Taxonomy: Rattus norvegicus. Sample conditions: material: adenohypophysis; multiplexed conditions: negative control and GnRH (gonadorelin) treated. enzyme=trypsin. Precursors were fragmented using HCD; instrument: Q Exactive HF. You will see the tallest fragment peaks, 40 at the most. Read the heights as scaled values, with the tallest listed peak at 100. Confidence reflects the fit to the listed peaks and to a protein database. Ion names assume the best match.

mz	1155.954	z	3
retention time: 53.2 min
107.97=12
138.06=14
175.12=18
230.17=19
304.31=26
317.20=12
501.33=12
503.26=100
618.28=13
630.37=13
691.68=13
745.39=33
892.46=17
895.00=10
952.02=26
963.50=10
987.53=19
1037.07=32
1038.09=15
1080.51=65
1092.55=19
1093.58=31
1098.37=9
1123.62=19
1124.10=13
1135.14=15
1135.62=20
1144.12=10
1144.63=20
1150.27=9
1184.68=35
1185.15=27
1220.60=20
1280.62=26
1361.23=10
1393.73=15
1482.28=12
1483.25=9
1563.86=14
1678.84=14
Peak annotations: 175.12 y1; 503.26 y4; 618.28 y5; 1080.51 y9; 1280.62 y11; 1393.73 y12; 1678.84 y15; 1123.62 y18++; 1361.23 y22++; 1483.25 y24++; 317.20 b1; 501.33 b3; 630.37 b4; 745.39 b5; 892.46 b6; 963.50 b7; 1092.55 b8; 1220.60 b9; 952.02 b13++; 987.53 b14++; 1037.07 b15++; 1482.28 b23++; 1135.14 b17-H2O++; 1135.62 b17-NH3++; 1184.68 b18-H2O++; 1185.15 b18-NH3++; 1150.27 precursor-NH3+++; 230.17 tag ion
ID: (tmt)-SLAEDFAEQPIK(tmt)DAVITVPAFFN(deam)QAER
Est. probability: 0.98
Could also be: none found
Modified residues: a TMT 6/10/11-plex tag on the N-terminus, a TMT 6/10/11-plex tag on K12 and deamidation on N23; Formula: C152[13C]8H247N35[15N]2O48; Matched intensity: 77%; Bond coverage: 17 of 26; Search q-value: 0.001; Source protein: Hypoxia up-regulated protein 1 (Hyou1, Q63617); Organism: Rattus norvegicus; Order taken from the database: L2-A3, P10-K12, T17-V18, P19-F22, Q24-E26